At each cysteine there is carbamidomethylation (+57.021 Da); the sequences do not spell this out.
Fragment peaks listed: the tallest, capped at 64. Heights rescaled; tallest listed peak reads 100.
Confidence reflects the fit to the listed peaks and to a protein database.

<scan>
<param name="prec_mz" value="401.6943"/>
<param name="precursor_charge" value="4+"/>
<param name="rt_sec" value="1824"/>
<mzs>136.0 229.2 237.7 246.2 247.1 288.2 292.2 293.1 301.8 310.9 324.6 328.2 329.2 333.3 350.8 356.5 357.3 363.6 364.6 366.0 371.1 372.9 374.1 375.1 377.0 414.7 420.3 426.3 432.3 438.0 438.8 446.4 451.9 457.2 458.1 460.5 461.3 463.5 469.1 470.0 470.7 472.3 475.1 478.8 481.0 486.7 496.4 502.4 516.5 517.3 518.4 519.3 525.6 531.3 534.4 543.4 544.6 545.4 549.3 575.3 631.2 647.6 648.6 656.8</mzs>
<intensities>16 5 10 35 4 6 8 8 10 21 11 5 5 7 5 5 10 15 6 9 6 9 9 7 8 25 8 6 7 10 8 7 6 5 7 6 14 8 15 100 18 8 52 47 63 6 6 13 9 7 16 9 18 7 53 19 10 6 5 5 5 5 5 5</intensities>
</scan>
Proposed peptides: {"YKQVEQYM(+15.99)SFHK": 0.98}
Modifications: oxidation on M8
Assigned peaks: [(136.0, "imm. Y"), (292.2, "b2"), (414.7, "y6++"), (420.3, "b3"), (461.3, "b7-H2O++"), (470.0, "b7++ or y7-H2O++"), (478.8, "y7++"), (481.0, "y11+++"), (518.4, "y4"), (543.4, "y8++"), (656.8, "y10++")]

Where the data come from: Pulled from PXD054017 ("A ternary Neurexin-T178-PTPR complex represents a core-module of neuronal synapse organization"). The study covers Mus musculus and Rattus norvegicus. Recorded for this sample: material: brain membrane fraction; treatment: affinity purification with anti-TAFA2; method: Orbitrap Elite, CID top10. The protein sample was treated with trypsin for digestion. For these spectra the fragmentation method was CID. MS2 resolution: low (0.5 m/z tolerance).